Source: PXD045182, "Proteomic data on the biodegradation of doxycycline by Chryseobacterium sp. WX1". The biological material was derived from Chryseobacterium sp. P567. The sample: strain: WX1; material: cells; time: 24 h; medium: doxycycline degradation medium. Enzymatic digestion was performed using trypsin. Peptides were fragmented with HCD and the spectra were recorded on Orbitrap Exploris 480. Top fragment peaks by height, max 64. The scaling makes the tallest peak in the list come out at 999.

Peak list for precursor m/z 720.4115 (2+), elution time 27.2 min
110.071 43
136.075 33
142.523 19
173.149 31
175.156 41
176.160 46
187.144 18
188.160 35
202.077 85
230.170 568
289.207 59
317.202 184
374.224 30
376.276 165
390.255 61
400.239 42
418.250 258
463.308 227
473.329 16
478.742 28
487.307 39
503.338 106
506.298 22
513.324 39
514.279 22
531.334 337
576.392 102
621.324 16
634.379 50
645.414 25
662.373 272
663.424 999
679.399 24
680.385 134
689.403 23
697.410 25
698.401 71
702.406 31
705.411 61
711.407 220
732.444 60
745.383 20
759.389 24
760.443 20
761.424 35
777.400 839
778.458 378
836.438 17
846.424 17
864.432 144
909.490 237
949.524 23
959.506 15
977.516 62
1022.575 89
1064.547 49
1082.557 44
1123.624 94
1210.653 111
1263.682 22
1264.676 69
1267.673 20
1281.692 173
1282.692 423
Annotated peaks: cleaved tag at 230.170, a1 at 289.207, b1 at 317.202, y1 at 376.276, a2 at 390.255, b2-H2O at 400.239, b2 at 418.250, y2 at 463.308, a3 at 503.338, b3-H2O at 513.324, b3 at 531.334, y3 at 576.392, a4 at 634.379, y4-H2O at 645.414, b4 at 662.373, y4 at 663.424, precursor-H2O(2+) at 711.407, b5-H2O at 759.389, y5-H2O at 760.443, y5-NH3 at 761.424, b5 at 777.400, a6 at 836.438, b6-H2O at 846.424, b6 at 864.432, y6 at 909.490, a7 at 949.524, b7-H2O at 959.506, b7 at 977.516, y7 at 1022.575, b8 at 1064.547, y8 at 1123.624
Sequence: (+229.16)-STLMN(+0.98)SISK(+229.16), 0.99
Monoisotopic mass: 1438.8107 Da | Precursor mass error: -1.6 ppm | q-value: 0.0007 | Source protein: GTPase HflX (hflX, A0AAD0YY08) | Position in protein: 213-221 | Neutral mass: 1438.808 Da